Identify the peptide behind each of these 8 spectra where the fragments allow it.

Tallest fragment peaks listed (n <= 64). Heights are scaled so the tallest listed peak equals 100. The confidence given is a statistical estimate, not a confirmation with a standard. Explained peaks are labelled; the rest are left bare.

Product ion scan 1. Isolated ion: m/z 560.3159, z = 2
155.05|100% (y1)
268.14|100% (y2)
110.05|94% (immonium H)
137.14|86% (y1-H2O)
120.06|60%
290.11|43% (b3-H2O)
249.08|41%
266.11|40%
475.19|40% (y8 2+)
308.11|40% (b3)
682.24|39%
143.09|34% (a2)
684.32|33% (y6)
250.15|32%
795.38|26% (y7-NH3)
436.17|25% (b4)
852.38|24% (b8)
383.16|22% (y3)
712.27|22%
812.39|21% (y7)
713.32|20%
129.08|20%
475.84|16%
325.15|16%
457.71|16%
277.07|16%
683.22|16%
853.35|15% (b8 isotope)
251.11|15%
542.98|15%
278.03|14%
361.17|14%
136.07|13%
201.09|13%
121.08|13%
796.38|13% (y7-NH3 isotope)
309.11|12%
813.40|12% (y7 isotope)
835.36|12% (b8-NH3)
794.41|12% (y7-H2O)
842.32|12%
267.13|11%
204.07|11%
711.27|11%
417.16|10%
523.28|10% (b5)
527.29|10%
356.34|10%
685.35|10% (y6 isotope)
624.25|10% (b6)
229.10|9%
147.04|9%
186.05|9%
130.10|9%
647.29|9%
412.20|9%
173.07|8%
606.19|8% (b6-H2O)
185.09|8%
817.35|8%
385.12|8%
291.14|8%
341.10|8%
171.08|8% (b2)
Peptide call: GIHQSTIDLK[+8.0142]
Confidence in the match: 99%
Alternative assignments: n/a
Elemental formula: C42[13C]6H82N12[15N]2O16
Monoisotopic mass: 1118.6175 Da
Mass error: -0.2 ppm
Protein match: E3 ubiquitin/ISG15 ligase TRIM25 (TRIM25, Q14258)
Species: Homo sapiens
Order taken from the database: G1-I2

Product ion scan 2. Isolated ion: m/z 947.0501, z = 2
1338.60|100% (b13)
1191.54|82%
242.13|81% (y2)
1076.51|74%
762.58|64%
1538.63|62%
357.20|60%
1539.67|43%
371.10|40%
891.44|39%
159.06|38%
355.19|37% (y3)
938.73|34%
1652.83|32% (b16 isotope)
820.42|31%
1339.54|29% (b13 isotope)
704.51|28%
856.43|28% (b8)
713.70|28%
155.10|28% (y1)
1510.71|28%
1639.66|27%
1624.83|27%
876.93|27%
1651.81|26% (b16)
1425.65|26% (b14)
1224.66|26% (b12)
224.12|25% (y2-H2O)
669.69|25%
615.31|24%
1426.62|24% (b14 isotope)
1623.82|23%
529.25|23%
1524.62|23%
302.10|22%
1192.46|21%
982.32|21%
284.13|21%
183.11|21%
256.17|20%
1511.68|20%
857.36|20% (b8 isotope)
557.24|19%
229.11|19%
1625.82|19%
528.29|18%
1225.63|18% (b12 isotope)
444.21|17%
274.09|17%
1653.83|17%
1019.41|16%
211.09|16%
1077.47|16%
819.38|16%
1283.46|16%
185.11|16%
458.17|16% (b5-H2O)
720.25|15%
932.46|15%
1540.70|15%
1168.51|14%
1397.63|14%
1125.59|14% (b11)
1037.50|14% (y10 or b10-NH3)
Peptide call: GLFSAITR[+10.0083]PTAVNSLISK[+8.0142]
Confidence in the match: 99%
Alternative assignments: n/a
Elemental formula: C72[13C]12H143N17[15N]6O25
Monoisotopic mass: 1892.0850 Da
Mass error: +0.3 ppm
Protein match: E3 UFM1-protein ligase 1 (UFL1, O94874)
Species: Homo sapiens
Order taken from the database: G1-R8, P9-A11

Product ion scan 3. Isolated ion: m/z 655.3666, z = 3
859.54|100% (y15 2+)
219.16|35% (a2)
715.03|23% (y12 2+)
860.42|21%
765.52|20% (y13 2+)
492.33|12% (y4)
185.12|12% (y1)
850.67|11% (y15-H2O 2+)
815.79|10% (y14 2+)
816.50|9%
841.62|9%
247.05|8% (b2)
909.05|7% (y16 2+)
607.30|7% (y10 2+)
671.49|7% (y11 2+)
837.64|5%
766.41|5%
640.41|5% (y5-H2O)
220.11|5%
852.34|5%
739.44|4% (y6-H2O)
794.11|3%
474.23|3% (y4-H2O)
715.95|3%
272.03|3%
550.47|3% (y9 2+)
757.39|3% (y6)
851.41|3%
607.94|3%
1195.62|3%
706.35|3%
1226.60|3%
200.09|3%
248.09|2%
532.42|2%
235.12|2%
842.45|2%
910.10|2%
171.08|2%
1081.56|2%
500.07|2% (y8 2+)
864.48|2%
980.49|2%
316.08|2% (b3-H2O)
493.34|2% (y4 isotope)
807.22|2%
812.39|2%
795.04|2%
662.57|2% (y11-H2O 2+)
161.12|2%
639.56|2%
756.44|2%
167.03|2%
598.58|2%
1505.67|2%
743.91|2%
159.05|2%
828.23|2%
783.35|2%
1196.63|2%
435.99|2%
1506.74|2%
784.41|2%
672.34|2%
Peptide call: FVSTTSQNTQLVR[+10.0083]PPIR[+10.0083]
Confidence in the match: 99%
Alternative assignments: n/a
Elemental formula: C73[13C]12H142N18[15N]8O26
Monoisotopic mass: 1963.0754 Da
Mass error: +1.3 ppm
Protein match: Cytoskeleton-associated protein 2 (CKAP2, Q8WWK9)
Species: Homo sapiens
Order taken from the database: Q10-L11, V12-R13, P14-I16

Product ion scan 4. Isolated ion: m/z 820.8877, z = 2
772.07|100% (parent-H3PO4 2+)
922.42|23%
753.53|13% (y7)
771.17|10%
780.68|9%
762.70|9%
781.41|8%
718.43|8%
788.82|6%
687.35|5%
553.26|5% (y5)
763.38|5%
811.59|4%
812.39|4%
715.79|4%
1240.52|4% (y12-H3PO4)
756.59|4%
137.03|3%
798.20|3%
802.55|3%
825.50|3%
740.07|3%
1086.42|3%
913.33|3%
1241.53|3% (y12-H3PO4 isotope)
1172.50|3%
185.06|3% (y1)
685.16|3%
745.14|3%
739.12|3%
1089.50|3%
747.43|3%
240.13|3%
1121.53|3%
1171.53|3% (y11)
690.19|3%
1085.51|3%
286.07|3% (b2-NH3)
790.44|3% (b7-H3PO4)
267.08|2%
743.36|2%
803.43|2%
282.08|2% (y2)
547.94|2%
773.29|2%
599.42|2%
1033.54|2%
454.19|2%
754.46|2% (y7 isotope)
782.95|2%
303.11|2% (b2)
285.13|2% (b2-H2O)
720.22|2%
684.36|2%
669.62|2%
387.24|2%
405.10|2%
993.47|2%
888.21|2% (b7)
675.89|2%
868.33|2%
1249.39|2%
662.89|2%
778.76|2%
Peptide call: K[+8.0142]R[+10.0083]S[+79.9663]SSEDAESLAPR[+10.0083]
Confidence in the match: 75%
Alternative assignments: K[+8.0142]R[+10.0083]SS[+79.9663]SEDAESLAPR[+10.0083] 15%; K[+8.0142]R[+10.0083]SSS[+79.9663]EDAESLAPR[+10.0083] 10%
Positional isomers that this scan does not fully resolve.
Protein match: La-related protein 7 (LARP7, Q4G0J3)
Species: Homo sapiens

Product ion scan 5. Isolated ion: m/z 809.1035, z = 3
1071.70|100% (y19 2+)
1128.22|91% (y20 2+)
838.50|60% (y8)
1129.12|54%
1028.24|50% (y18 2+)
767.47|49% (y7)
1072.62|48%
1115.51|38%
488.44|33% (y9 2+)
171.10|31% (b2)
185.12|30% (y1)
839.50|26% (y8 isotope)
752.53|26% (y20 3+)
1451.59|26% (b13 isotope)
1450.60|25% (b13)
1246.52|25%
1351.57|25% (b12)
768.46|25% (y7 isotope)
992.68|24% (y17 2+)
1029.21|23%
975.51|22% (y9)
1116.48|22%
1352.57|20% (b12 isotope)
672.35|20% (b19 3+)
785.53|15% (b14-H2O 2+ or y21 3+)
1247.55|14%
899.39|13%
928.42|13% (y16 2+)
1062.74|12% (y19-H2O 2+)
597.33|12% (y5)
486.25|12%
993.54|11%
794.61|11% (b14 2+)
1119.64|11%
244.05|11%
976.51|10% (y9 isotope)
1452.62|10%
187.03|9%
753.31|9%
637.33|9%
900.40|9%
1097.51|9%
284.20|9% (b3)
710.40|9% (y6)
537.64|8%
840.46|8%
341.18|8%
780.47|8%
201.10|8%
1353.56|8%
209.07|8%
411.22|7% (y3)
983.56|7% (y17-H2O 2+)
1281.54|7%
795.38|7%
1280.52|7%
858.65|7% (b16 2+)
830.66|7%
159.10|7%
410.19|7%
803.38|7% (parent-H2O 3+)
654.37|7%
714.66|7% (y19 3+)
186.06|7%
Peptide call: AVLSAEQLR[+10.0083]DEEVHAGLGELLR[+10.0083]
Confidence in the match: 99%
Alternative assignments: n/a
Elemental formula: C91[13C]12H173N23[15N]8O35
Monoisotopic mass: 2424.2876 Da
Mass error: +0.5 ppm
Protein match: Serpin H1 (SERPINH1, P50454)
Species: Homo sapiens
Order taken from the database: A1-V2, Q7-E12, G18-E19

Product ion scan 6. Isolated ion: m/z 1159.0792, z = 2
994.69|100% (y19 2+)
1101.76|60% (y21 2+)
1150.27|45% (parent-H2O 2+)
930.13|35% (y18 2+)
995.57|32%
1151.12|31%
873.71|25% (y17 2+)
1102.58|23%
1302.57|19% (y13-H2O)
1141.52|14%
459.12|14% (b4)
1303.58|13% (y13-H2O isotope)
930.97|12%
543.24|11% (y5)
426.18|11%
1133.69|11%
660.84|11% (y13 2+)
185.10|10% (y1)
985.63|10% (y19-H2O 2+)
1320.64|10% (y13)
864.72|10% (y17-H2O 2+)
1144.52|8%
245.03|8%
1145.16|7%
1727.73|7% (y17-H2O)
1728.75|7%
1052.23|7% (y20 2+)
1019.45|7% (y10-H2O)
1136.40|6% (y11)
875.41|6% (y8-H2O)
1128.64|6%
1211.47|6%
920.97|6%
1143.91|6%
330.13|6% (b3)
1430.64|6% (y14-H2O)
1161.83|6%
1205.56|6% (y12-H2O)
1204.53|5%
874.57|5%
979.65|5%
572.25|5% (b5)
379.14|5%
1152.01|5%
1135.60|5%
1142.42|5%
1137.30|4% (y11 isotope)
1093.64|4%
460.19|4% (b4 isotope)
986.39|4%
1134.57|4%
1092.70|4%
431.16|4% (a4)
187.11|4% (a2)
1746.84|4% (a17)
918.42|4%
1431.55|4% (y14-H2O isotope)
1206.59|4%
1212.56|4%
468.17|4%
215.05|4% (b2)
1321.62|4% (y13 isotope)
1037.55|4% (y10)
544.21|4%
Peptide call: DVDELPSLQPSVGSPSR[+10.0083]PSSSR[+10.0083]
Confidence in the match: 99%
Alternative assignments: n/a
Elemental formula: C83[13C]12H157N21[15N]8O37
Monoisotopic mass: 2316.1461 Da
Mass error: -1.0 ppm
Protein match: Striatin (STRN, O43815)
Species: Homo sapiens
Order taken from the database: P6-Q9, P10-S11, G13-R17, P18-S21

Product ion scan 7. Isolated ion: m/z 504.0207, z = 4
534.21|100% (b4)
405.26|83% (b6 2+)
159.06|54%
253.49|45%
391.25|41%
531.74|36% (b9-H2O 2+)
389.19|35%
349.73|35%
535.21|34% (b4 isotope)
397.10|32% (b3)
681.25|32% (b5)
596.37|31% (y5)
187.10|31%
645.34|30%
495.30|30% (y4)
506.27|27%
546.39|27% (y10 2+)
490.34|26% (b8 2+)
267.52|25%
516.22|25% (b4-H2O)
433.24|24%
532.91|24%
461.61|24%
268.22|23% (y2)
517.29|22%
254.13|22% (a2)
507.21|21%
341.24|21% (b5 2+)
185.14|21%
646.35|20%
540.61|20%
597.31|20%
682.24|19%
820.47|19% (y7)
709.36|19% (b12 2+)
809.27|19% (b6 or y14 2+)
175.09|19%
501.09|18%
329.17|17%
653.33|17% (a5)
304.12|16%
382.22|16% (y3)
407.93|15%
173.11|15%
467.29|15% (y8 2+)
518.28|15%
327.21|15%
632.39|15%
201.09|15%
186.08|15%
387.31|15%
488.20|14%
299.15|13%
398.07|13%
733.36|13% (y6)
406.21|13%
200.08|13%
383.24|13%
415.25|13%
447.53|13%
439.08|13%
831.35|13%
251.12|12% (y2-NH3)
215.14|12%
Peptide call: DR[+10.0083]DHFQLGTLSHTLNIK[+8.0142]
Confidence in the match: 99%
Alternative assignments: n/a
Elemental formula: C75[13C]12H139N21[15N]6O27
Monoisotopic mass: 2012.0558 Da
Mass error: -1.1 ppm
Protein match: AP-3 complex subunit beta-1 (AP3B1, O00203)
Species: Homo sapiens
Order taken from the database: D1-D3, I16-K17

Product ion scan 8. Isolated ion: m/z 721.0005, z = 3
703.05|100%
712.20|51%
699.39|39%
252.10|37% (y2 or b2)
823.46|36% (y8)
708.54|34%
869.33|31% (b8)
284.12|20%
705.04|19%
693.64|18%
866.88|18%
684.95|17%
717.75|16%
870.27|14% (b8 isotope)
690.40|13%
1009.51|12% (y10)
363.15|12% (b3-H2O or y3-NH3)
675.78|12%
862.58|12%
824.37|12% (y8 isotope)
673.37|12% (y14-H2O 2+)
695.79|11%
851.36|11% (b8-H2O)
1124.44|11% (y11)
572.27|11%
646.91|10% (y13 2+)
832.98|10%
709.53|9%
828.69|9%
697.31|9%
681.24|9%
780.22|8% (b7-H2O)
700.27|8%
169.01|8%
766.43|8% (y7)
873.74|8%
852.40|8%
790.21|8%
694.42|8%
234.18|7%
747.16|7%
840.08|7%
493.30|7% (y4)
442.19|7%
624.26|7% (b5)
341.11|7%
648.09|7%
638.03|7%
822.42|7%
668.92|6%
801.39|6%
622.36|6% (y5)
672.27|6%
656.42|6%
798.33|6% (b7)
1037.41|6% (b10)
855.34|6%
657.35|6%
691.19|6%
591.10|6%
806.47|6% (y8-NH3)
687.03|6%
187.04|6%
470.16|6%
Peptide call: K[+8.0142]DENESSAPADGEGGSELQPK[+8.0142]
Confidence in the match: 99%
Alternative assignments: n/a
Elemental formula: C74[13C]12H137N21[15N]4O39
Monoisotopic mass: 2159.9789 Da
Mass error: +0.3 ppm
Protein match: Telomeric repeat-binding factor 2 (TERF2, Q15554)
Species: Homo sapiens
Order taken from the database: K1-E5, P9-A10, G12-E13, G15-S16, L18-K21

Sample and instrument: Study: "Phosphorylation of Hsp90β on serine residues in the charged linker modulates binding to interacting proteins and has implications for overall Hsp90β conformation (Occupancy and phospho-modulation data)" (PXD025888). The sample is from Homo sapiens. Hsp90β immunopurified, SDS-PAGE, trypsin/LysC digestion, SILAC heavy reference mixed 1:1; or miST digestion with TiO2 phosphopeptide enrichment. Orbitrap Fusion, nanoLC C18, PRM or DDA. Instrument for these spectra: Orbitrap Fusion. The fragment scans are low resolution (about ±0.5 m/z).